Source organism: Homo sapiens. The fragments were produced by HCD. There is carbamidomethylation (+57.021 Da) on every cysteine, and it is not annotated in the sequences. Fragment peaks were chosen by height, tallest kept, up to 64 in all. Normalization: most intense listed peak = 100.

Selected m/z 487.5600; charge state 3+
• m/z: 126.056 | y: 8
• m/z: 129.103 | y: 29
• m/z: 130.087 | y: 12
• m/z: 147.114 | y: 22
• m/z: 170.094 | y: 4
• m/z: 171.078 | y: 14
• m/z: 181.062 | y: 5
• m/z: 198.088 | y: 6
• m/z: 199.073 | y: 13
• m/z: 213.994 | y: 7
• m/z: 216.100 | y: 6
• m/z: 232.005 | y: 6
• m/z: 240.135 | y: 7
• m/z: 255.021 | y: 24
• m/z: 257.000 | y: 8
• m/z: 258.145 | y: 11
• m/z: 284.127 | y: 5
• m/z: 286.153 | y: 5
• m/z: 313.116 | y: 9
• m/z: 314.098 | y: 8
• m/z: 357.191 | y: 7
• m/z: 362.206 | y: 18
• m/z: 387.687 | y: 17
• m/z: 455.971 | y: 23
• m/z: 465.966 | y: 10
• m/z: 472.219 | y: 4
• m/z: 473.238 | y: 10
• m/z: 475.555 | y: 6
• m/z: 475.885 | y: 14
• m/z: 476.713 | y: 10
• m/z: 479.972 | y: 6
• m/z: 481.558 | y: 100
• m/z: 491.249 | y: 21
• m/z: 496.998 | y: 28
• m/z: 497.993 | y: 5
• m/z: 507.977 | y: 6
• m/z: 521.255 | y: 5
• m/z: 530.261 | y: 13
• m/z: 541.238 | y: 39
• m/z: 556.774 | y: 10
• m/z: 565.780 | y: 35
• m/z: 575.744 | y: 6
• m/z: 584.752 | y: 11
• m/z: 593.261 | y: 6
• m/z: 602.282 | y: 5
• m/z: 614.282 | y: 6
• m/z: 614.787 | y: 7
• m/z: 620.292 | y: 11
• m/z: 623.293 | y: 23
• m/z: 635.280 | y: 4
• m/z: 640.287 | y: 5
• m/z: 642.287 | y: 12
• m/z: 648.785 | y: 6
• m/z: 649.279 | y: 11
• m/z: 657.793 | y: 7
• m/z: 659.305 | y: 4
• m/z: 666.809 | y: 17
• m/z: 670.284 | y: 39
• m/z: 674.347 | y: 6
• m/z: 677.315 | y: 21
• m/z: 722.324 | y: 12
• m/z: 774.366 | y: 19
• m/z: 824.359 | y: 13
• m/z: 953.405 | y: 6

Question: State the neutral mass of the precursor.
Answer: Applying (m/z − 1.00728) × 3 yields 1459.658 Da.

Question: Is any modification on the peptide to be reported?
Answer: No, none.

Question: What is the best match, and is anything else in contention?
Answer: QSDAREPGEESQK (99%)

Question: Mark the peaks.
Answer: y1-H2O = 129.10 | y1-NH3 = 130.09 | y1 = 147.11 | b2-H2O = 198.09 | b2-NH3 = 199.07 | b2 = 216.10 | y2-NH3 = 258.15 | int. EPG = 284.13 | int. RE = 286.15 | b3-H2O = 313.12 | b3-NH3 = 314.10 | int. ARE = 357.19 | y3 = 362.21 | y7++ = 387.69 | int. DARE = 472.22 | y4-H2O = 473.24 | b9-H2O++ = 476.71 | precursor-H2O+++ = 481.56 | y4 = 491.25 | y9-H2O++ = 521.26 | y9++ = 530.26 | b5-NH3 = 541.24 | y10-H2O++ = 556.77 | y10++ = 565.78 | b11-H2O++ = 584.75 | y5-H2O = 602.28 | y11-H2O++ = 614.28 | y11-H2O++ isotope = 614.79 | y5 = 620.29 | y11++ = 623.29 | b12-H2O++ = 648.79 | b12-NH3++ = 649.28 | b12++ = 657.79 | y6-H2O = 659.31 | y12++ = 666.81 | b6-NH3 = 670.28 | y6 = 677.32 | y7 = 774.37 | b8-NH3 = 824.36 | b9-NH3 = 953.41

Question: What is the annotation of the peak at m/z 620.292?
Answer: Identity of m/z 620.292: y5 - the last 5 residues (EESQK), charge 1+.